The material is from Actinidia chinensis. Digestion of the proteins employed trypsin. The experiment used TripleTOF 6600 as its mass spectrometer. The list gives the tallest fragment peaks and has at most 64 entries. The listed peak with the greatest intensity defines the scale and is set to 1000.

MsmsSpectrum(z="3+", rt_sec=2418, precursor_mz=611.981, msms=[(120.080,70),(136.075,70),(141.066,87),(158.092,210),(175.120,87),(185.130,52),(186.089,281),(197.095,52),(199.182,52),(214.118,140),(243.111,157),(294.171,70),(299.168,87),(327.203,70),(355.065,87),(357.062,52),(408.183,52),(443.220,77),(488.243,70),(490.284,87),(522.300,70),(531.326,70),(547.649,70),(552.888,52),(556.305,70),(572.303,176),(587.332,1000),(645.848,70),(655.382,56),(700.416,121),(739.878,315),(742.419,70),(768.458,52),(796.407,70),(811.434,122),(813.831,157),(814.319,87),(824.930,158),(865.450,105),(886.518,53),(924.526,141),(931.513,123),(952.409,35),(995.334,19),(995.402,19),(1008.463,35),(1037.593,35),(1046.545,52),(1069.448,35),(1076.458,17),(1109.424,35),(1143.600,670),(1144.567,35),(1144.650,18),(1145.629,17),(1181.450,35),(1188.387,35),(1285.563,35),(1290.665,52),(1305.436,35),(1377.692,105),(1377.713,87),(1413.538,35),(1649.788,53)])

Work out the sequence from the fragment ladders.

Since the precursor at m/z 611.981 has charge 3+, its neutral mass is 1832.921 Da.

y ions in order from the C-terminus, measured from water plus a proton (19.018):
y1 175.120: +156.102 = R
y3 443.220: +268.100 = maybe H + M; order not shown
y4 556.305: +113.085 = L/I
y5 655.382: +99.077 = V
y6 768.458: +113.076 = L/I
y7 931.513: +163.055 = Y
y8 1046.545: +115.032 = D
y9 1143.600: +97.055 = P
y10 1290.665: +147.065 = F
y11 1377.692: +87.027 = S
Subtracting the last y ion from MH+: 456.24 = a gap that this step does not resolve

Here is the b series, read from the N-terminus and starting from a proton (1.007):
b2 186.089: +185.082 = maybe A + N, or G + Q; order not shown
b3 243.111: +57.022 = G

From b 243.111, y 1377.692 and the neutral mass: 214.13 = maybe L/I + T; order not shown

From these steps alone: [185.082]G[214.13]SFPDYLVL[268.100]R. I and L are not distinguished.

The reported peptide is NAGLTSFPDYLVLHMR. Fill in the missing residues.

The gap of 185.082 is NA, calculated 185.080.
The gap of 214.13 is LT, calculated 214.132.
The gap of 268.100 is HM, calculated 268.099.
Whole peptide: calculated 1832.924 Da, measured 1832.921.

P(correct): 0.99
Interpreted peaks:
120.08 → F immonium
136.08 → Y immonium
158.09 → a(2)+
175.12 → y(1)+
186.09 → b(2)+
243.11 → b(3)+
443.22 → y(3)+
556.31 → y(4)+
572.30 → y(9)++
645.85 → y(10)++
655.38 → y(5)+
739.88 → y(12)++
768.46 → y(6)+
796.41 → y(13)++
824.93 → y(14)++
931.51 → y(7)+
1046.55 → y(8)+
1143.60 → y(9)+
1290.67 → y(10)+
1377.69 → y(11)+